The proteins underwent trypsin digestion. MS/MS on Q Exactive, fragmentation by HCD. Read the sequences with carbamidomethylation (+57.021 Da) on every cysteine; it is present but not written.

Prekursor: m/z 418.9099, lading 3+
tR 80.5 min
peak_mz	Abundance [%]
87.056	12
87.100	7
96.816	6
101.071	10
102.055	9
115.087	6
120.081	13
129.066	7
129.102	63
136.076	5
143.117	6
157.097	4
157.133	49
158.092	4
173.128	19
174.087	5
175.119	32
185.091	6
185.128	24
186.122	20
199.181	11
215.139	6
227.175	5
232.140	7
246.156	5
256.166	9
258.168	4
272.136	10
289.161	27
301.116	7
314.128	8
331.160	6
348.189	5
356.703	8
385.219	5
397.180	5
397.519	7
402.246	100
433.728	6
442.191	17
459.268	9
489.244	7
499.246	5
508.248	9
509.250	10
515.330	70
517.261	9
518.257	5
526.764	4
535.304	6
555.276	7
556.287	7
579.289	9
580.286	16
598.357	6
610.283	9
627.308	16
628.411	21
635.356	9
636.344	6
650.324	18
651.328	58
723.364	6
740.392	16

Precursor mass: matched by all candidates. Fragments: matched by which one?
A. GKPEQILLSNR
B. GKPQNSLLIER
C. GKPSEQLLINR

C. b and y ions matched: 4 for A, 3 for B and 11 for C.

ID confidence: confident, 98%
Labelled peaks:
175.119 y1
289.161 y2
402.246 y3
515.330 y4
258.168 y4++
628.411 y5
535.304 y9++
186.122 b2
499.246 b5
627.308 b6
740.392 b7
158.092 y1-NH3
272.136 y2-NH3
385.219 y3-NH3
610.283 b6-NH3
723.364 b7-NH3
442.191 PSEQ internal
555.276 PSEQL internal
87.056 Imm-N
101.071 Imm-Q
102.055 Imm-E